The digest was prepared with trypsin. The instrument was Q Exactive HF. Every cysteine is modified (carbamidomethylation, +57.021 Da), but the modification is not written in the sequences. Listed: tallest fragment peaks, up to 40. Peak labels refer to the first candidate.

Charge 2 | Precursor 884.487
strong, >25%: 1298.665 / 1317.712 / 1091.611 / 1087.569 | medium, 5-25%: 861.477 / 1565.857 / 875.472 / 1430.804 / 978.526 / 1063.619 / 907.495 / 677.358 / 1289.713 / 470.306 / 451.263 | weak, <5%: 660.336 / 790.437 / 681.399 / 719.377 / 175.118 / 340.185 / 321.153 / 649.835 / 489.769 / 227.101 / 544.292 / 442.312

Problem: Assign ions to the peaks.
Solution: {"175.118": "y1", "227.101": "internal-PE", "321.153": "y2-17", "340.185": "internal-LPE", "442.312": "a4", "451.263": "y3", "470.306": "b4", "489.769": "b9^2+", "544.292": "y9^2+", "649.835": "y11^2+", "660.336": "y5-17", "677.358": "y5", "681.399": "b6", "719.377": "y12-17^2+", "790.437": "y6", "861.477": "y7", "875.472": "p-18^2+", "907.495": "b8", "978.526": "b9", "1063.619": "a10", "1087.569": "y9", "1091.611": "b10", "1289.713": "a12", "1298.665": "y11", "1317.712": "b12", "1430.804": "b13"}

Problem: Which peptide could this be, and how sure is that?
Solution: VLTRPNPEALPEIYR (confidence 99%)

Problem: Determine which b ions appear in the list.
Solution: b4, b6, b8, b9, b10, b12 and b13.

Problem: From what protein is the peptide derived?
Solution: Prohibitin (PPAR00522_LOCUS22143, A0A7S0VRM3, Polytomella parva), residues 116 to 130 (not unique: other genes encoding it, 1).

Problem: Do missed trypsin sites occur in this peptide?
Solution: No.